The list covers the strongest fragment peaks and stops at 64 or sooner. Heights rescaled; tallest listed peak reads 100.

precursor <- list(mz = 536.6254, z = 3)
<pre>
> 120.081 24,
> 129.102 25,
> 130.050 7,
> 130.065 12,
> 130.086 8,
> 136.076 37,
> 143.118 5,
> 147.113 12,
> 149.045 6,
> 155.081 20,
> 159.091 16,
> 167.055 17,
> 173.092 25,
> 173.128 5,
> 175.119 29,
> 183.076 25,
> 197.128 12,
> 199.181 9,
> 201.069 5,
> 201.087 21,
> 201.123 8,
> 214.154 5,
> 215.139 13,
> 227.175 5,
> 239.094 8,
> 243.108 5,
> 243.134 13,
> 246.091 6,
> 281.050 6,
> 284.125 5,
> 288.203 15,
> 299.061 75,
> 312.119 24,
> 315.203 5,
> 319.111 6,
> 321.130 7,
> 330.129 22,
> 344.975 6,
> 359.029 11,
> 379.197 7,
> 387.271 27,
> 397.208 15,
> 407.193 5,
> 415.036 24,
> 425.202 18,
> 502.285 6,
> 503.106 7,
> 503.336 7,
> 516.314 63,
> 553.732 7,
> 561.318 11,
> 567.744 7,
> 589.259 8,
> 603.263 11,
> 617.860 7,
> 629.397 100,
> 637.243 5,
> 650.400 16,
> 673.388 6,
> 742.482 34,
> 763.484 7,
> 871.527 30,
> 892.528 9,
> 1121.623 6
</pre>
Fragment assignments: 175.119 y1; 503.336 y4; 650.400 y5; 763.484 y6; 892.528 y7; 1121.623 y9; 561.318 y9^2; 617.860 y10^2; 246.091 b2; 502.285 y8-NH3^2; 673.388 y11-NH3^2; 120.081 immonium F
ID: MNQLTQELFSLKR (90%)
Modified residues: none; Formula: C70H118N20O21S; Error: +2.6 ppm; Cleavages seen: 8 of 12; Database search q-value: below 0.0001; Protein: A-kinase anchor protein 9 (AKAP9, Q99996); Position in protein: 2423-2435; Measured neutral mass: 1606.854 Da
Apparently also in the isolation window: EAEILEVLR (2+), giving 201.087 b2; 288.203 y2; 330.129 b3; 387.271 y3; 516.314 y4; 629.397 y5; 742.482 y6; 871.527 y7

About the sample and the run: The study covers Homo sapiens and Mus musculus. Peptides were generated by digestion with trypsin. Mass spectrometer: Q Exactive.